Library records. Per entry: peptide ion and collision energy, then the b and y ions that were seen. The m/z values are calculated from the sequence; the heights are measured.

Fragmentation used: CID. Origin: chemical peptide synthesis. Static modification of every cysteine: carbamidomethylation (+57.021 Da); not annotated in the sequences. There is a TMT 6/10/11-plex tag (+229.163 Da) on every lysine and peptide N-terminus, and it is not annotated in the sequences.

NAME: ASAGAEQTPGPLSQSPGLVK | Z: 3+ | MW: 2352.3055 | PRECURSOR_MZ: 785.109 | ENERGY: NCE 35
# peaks
301.207 (int. 8) = b1
371.755 (int. 12) = y5++
376.276 (int. 54) = y1
415.271 (int. 6) = y6++
459.276 (int. 6) = b3
475.344 (int. 17) = y2
516.298 (int. 4) = b4
522.816 (int. 2) = y8++
587.335 (int. 10) = b5
588.428 (int. 8) = y3
627.885 (int. 19) = y10++
645.450 (int. 6) = y4
656.395 (int. 10) = y11++
704.922 (int. 100) = y12++
716.378 (int. 10) = b6
742.502 (int. 58) = y5
755.446 (int. 37) = y13++
819.475 (int. 8) = y14++
829.534 (int. 27) = y6
844.436 (int. 17) = b7
945.484 (int. 79) = b8
948.025 (int. 4) = y17++
957.593 (int. 8) = y7
983.544 (int. 6) = y18++
1027.060 (int. 6) = y19++
1044.625 (int. 6) = y8
1099.558 (int. 29) = b10
1157.709 (int. 4) = y9
1196.611 (int. 4) = b11
1254.762 (int. 2) = y10
1309.695 (int. 8) = b12
1311.783 (int. 2) = y11
1396.727 (int. 4) = b13
1408.836 (int. 6) = y12
1524.786 (int. 2) = b14
1611.818 (int. 6) = b15

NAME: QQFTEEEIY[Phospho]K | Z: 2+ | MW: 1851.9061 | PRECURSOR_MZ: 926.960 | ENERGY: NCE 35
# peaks
358.229 (int. 37) = b1
376.276 (int. 34) = y1
486.287 (int. 39) = b2
560.262 (int. 1) = y6++
619.305 (int. 38) = y2
633.356 (int. 39) = b3
732.389 (int. 49) = y3
734.403 (int. 32) = b4
748.350 (int. 1) = y9++
861.432 (int. 4) = y4
863.446 (int. 100) = b5
990.475 (int. 17) = y5
992.489 (int. 58) = b6
1119.517 (int. 8) = y6
1121.531 (int. 63) = b7
1220.565 (int. 48) = y7
1234.615 (int. 38) = b8
1367.633 (int. 33) = y8
1477.645 (int. 27) = b9
1495.692 (int. 7) = y9

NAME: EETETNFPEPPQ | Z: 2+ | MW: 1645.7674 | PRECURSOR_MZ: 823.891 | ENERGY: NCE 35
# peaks
244.129 (int. 5) = y2
341.182 (int. 72) = y3
488.255 (int. 1) = b2
567.277 (int. 35) = y5
714.346 (int. 14) = y6
718.346 (int. 4) = b4
929.436 (int. 2) = y8
933.436 (int. 15) = b6
1080.505 (int. 63) = b7
1177.557 (int. 1) = b8
1288.569 (int. 2) = y11
1306.600 (int. 100) = b9
1403.653 (int. 2) = b10

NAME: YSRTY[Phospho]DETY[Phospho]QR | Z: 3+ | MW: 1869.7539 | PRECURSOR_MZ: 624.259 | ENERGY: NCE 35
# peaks
175.119 (int. 1) = y1
273.607 (int. 8) = y3++
303.178 (int. 8) = y2
318.687 (int. 14) = b3++
369.211 (int. 7) = b4++
393.234 (int. 5) = b1
446.166 (int. 1) = y6++
480.266 (int. 5) = b2
490.726 (int. 15) = b5++
546.207 (int. 12) = y3
548.239 (int. 100) = b6++
567.681 (int. 3) = y7++
612.760 (int. 78) = b7++
618.205 (int. 34) = y8++
636.367 (int. 2) = b3
647.255 (int. 21) = y4
663.284 (int. 9) = b8++
696.255 (int. 6) = y9++
737.414 (int. 1) = b4
739.771 (int. 3) = y10++
776.297 (int. 29) = y5
784.799 (int. 11) = b9++
848.828 (int. 23) = b10++
891.324 (int. 9) = y6
1095.471 (int. 2) = b6
1134.354 (int. 1) = y7
1235.402 (int. 3) = y8

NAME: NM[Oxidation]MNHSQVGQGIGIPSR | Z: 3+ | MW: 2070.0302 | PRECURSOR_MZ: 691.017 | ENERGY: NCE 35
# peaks
344.213 (int. 2) = b1
359.204 (int. 63) = y3
414.240 (int. 9) = y8++
437.199 (int. 23) = b5++
472.288 (int. 26) = y4
480.715 (int. 42) = b6++
529.309 (int. 51) = y5
544.744 (int. 74) = b7++
594.279 (int. 100) = b8++
599.831 (int. 9) = y12++
622.289 (int. 7) = b3
622.789 (int. 30) = b9++
642.393 (int. 16) = y6
668.360 (int. 16) = y13++
699.415 (int. 37) = y7
715.329 (int. 35) = b11++
725.381 (int. 5) = y14++
736.332 (int. 16) = b4
771.871 (int. 28) = b12++
790.902 (int. 2) = y15++
800.382 (int. 49) = b13++
827.473 (int. 16) = y8
856.924 (int. 47) = b14++
864.419 (int. 7) = y16++
873.391 (int. 12) = b5
884.495 (int. 98) = y9
948.967 (int. 7) = b16++
960.423 (int. 5) = b6
983.563 (int. 44) = y10
1088.481 (int. 2) = b7
1111.622 (int. 19) = y11
1187.550 (int. 2) = b8
1198.654 (int. 12) = y12

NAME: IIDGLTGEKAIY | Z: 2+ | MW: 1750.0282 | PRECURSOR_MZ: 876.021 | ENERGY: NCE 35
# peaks
343.254 (int. 12) = b1
456.338 (int. 8) = b2
571.365 (int. 79) = b3
628.387 (int. 7) = b4
693.424 (int. 25) = b9++
723.460 (int. 13) = y4
728.942 (int. 70) = b10++
741.471 (int. 10) = b5
785.484 (int. 100) = b11++
842.518 (int. 7) = b6
852.503 (int. 3) = y5
899.540 (int. 2) = b7
909.524 (int. 11) = y6
1010.572 (int. 12) = y7
1028.583 (int. 9) = b8
1123.656 (int. 3) = y8
1180.677 (int. 80) = y9
1295.704 (int. 16) = y10
1408.788 (int. 16) = y11

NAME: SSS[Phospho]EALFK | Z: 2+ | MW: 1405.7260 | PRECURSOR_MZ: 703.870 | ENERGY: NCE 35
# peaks
317.202 (int. 10) = b1
376.276 (int. 80) = y1
404.234 (int. 11) = b2
418.758 (int. 2) = y5++
502.257 (int. 5) = y6++
523.344 (int. 78) = y2
571.233 (int. 100) = b3
636.428 (int. 64) = y3
707.465 (int. 10) = y4
771.312 (int. 29) = b5
836.508 (int. 80) = y5
884.396 (int. 39) = b6
1003.506 (int. 10) = y6
1031.465 (int. 35) = b7
1090.538 (int. 4) = y7

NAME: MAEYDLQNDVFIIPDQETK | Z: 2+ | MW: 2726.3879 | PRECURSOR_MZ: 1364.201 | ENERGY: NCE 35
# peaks
432.248 (int. 2) = b2
477.323 (int. 5) = y2
561.290 (int. 6) = b3
606.366 (int. 2) = y3
724.354 (int. 4) = b4
734.425 (int. 25) = y4
839.381 (int. 29) = b5
849.452 (int. 4) = y5
946.504 (int. 100) = y6
952.465 (int. 9) = b6
1059.588 (int. 33) = y7
1080.523 (int. 12) = b7
1172.672 (int. 12) = y8
1194.566 (int. 7) = b8
1309.593 (int. 28) = b9
1319.741 (int. 17) = y9
1408.662 (int. 23) = b10
1418.809 (int. 15) = y10
1533.836 (int. 4) = y11
1555.730 (int. 23) = b11
1647.879 (int. 5) = y12
1668.814 (int. 35) = b12
1775.938 (int. 2) = y13
1781.898 (int. 41) = b13
1889.022 (int. 7) = y14
1993.978 (int. 4) = b15